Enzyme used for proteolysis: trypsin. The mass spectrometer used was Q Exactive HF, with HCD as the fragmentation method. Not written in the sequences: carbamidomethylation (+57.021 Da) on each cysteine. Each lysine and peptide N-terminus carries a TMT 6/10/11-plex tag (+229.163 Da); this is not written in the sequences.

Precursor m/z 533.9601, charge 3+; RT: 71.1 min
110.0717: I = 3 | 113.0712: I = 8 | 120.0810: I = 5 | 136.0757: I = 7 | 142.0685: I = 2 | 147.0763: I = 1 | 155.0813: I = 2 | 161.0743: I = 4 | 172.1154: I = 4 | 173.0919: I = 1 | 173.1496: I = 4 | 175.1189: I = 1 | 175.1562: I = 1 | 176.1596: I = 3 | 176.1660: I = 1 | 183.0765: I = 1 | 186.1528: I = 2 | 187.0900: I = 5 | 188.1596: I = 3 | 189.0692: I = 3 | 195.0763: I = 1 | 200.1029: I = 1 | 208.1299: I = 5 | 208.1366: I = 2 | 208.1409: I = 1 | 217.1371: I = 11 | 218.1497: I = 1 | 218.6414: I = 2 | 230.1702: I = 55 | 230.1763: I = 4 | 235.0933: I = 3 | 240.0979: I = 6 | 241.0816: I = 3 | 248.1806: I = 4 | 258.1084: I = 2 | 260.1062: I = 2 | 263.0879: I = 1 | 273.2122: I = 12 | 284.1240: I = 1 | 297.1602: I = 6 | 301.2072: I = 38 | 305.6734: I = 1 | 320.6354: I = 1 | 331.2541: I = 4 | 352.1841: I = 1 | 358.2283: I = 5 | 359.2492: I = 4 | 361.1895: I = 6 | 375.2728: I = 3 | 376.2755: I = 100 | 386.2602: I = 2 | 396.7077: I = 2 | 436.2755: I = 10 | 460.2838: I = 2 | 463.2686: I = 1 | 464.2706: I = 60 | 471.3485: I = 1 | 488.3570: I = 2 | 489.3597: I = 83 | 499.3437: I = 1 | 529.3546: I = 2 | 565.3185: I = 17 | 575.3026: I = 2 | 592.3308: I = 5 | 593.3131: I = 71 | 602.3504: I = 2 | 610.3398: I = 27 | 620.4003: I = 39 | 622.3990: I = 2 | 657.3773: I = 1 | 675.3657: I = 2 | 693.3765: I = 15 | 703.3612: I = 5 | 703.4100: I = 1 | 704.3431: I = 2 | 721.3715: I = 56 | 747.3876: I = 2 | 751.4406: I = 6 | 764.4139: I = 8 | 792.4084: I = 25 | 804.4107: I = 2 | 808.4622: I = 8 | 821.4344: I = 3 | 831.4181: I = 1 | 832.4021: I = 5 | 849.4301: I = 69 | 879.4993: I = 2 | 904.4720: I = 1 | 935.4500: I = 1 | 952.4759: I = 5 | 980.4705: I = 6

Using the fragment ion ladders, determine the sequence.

Neutral precursor mass: 1598.858 Da, from m/z 533.9601 at charge 3+.

y ions in order from the C-terminus, measured from water plus a proton (19.018):
y1 376.2755: +357.2577 = K(+229.16)
y2 489.3597: +113.0842 = L/I
y3 620.4003: +131.0406 = M
y4 751.4406: +131.0403 = M
y5 808.4622: +57.0216 = G
y6 879.4993: +71.0371 = A
Whole peptide (MH+) minus the last y ion: 720.37 = an unread stretch

Starting from a proton (1.007), the b series reads from the N-terminus:
b1 301.2072: +300.1999 = A with the terminal +229.16
b2 464.2706: +163.0634 = Y
b3 593.3131: +129.0425 = E
b4 721.3715: +128.0584 = Q
b5 792.4084: +71.0369 = A
b6 849.4301: +57.0217 = G
b7 980.4705: +131.0404 = M
What is left from the last b ion to MH+ less water: 601.38 = an unread stretch

The peptide in the match is AYEQAGMMLK, at 1598.857 Da by calculation. Telling L from I takes more than these masses.

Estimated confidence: 99%
Fragment ions: 136.0757 immonium Y; 161.0743 int(GM-CO); 189.0692 int(GM); 200.1029 int(QA); 230.1702 tag ion; 235.0933 int(MM-CO); 240.0979 int(EQ-H2O); 258.1084 int(EQ); 260.1062 int(AGM); 263.0879 int(MM); 273.2122 a1; 301.2072 b1; 359.2492 y1-NH3; 376.2755 y1; 436.2755 a2; 464.2706 b2; 471.3485 y2-H2O; 489.3597 y2; 565.3185 a3; 575.3026 b3-H2O; 593.3131 b3; 620.4003 y3; 693.3765 a4; 703.3612 b4-H2O; 704.3431 b4-NH3; 721.3715 b4; 751.4406 y4; 764.4139 a5; 792.4084 b5; 808.4622 y5; 821.4344 a6; 831.4181 b6-H2O; 832.4021 b6-NH3; 849.4301 b6; 879.4993 y6; 952.4759 a7; 980.4705 b7